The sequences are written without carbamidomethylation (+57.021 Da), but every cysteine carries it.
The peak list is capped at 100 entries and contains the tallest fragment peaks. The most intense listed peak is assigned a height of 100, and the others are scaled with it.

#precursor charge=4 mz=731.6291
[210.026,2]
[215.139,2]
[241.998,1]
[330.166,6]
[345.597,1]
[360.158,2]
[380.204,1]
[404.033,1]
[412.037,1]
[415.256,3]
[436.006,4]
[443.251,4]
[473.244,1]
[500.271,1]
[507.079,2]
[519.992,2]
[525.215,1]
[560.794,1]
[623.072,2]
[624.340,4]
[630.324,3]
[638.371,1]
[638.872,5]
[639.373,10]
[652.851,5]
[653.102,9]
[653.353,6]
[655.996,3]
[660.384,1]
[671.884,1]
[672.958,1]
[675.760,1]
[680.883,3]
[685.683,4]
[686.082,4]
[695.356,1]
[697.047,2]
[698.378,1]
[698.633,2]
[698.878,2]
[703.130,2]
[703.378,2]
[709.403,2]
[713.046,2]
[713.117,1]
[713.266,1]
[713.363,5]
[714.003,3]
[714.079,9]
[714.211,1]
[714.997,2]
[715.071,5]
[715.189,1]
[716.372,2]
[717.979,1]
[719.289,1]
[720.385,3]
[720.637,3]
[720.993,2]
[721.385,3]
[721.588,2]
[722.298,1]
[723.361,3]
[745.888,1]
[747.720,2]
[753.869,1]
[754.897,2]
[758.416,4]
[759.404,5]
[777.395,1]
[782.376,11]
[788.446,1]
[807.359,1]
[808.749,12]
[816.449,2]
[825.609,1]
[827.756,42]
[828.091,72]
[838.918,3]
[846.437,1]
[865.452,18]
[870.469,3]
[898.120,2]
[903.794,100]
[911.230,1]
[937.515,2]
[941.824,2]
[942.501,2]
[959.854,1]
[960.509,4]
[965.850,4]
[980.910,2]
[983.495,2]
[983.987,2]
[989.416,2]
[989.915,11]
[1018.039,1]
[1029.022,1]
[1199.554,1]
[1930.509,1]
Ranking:
- TLDIGGQALHAGLIGFEHPVTSEYIER, probability 90%
Molecular formula: C131H203N35O41
Calculated monoisotopic mass: 2922.4876 Da
Explained intensity: 58%
Backbone bonds with an ion: 8 of 26
Source protein: Pseudouridine synthase (ACR79_03500, A0A1S5Z2V6)
Residues: 259-285
Neutral mass: 2922.487 Da
Peak assignments: 215.139 = b2; 330.166 = b3; 415.256 = a4; 443.251 = b4; 500.271 = b5; 624.340 = b13 2+; 671.884 = b14-H2O 2+; 680.883 = b14 2+; 685.683 = y18 3+; 753.869 = y12 2+; 782.376 = y13 2+; 808.749 = y22 3+; 827.756 = y23 3+; 828.091 = y23 3+ isotope; 838.918 = y14 2+; 865.452 = y24 3+; 903.794 = y25 3+

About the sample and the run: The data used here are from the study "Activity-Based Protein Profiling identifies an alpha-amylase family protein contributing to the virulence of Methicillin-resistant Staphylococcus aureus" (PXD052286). Sample origin: Staphylococcus aureus. Experimental condition: strain: USA300 JE2; material: cells; medium: tryptic soy agar with 100 mM MgCl2; time: 24 h growth; extract: streptavidin enrichment of probe-labelled proteins. Protease for the digest: trypsin. For these measurements the instrument was LTQ Orbitrap and fragmentation was done by CID.